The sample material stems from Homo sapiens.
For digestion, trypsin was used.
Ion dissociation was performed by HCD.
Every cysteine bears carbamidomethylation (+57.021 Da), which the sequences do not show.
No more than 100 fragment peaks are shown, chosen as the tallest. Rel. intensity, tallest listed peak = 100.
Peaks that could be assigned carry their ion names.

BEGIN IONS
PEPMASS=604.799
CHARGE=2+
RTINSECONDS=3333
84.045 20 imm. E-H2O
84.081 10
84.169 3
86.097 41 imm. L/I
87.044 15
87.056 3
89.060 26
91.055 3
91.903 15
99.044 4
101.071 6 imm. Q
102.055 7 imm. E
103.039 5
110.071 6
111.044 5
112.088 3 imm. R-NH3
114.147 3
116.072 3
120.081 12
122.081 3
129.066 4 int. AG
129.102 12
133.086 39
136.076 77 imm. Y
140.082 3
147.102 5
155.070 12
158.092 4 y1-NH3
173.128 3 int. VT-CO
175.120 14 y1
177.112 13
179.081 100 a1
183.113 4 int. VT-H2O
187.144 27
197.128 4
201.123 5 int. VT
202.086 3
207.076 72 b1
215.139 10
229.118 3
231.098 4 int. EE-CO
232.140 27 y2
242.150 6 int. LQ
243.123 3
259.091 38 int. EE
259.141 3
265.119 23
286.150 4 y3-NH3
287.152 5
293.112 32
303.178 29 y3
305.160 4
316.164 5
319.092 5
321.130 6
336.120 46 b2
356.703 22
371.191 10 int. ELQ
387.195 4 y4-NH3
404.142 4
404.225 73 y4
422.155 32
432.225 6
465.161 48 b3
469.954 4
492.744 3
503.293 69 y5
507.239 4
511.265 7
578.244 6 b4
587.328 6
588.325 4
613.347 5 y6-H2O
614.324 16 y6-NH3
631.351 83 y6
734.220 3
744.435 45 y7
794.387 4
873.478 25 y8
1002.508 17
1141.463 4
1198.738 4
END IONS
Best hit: [Carbamyl]-YEELQVTAGR, almost certain, 99%
Modified residues: carbamylation on the N-terminus; Chemical formula: C51H81N15O19; Calculated mass: 1207.5833 Da; Bond coverage: 9 of 9